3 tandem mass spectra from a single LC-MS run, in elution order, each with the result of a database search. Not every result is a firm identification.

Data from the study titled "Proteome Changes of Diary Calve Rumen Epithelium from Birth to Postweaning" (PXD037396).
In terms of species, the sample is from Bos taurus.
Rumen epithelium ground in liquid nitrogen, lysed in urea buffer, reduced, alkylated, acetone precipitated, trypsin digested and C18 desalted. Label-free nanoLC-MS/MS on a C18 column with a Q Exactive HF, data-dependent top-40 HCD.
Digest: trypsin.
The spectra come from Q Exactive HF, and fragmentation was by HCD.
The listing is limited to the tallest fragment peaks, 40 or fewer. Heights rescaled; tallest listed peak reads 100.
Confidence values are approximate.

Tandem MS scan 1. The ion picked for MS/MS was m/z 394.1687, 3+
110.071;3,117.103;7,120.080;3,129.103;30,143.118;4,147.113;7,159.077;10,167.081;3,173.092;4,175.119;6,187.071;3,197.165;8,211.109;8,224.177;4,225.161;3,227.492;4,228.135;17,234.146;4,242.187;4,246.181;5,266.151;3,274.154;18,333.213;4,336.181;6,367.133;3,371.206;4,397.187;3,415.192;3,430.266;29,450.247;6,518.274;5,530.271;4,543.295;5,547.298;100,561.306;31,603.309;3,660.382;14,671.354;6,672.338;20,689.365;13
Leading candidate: not identified
Observed mass: 1179.484 Da

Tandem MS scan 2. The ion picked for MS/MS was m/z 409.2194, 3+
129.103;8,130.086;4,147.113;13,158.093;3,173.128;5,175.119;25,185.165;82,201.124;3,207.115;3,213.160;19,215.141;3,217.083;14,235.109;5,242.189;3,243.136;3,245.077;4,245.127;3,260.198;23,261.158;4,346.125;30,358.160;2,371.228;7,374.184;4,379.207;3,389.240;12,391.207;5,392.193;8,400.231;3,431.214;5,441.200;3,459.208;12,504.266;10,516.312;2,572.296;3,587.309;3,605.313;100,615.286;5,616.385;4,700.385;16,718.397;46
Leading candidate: no confident match
Observed mass: 1224.636 Da

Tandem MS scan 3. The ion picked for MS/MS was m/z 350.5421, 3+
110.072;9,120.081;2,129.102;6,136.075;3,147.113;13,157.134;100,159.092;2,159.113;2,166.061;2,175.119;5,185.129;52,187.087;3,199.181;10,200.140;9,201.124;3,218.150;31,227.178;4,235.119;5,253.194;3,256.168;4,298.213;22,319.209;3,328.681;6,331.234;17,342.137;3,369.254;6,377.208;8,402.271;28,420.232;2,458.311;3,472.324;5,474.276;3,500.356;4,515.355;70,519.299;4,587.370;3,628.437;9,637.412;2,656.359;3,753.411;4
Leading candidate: unidentified
Observed mass: 1048.604 Da